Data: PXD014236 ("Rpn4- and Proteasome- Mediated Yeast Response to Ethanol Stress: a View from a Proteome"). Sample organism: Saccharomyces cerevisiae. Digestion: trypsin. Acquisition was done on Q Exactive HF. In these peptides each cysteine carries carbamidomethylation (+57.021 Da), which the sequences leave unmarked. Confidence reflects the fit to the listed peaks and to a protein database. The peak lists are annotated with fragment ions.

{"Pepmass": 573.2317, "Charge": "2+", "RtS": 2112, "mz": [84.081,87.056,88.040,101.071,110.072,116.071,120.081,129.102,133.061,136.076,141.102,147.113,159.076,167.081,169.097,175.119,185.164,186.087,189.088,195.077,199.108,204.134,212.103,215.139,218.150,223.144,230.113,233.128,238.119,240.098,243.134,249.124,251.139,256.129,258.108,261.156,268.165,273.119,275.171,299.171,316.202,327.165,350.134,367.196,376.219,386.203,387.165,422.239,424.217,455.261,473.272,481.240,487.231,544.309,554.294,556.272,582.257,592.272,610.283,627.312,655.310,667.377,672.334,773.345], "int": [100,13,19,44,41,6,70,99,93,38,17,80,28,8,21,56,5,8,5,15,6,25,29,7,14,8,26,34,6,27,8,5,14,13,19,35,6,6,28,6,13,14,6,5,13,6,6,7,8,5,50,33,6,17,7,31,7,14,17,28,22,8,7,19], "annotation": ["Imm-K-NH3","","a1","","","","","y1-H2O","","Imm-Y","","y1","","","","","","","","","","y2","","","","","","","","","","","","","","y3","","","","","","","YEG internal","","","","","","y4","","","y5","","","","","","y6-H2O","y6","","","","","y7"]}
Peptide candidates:
- DCPYEGYGGK	0.99
Theoretical neutral mass: 1144.4495 Da; Precursor mass error: -0.6 ppm; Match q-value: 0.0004; Protein match: Phosphatidylinositol transfer protein SFH5 (SFH5, P47008); Location: 252-261; Protein's organism: Saccharomyces cerevisiae; Order not fixed by the main ion series: D1-P3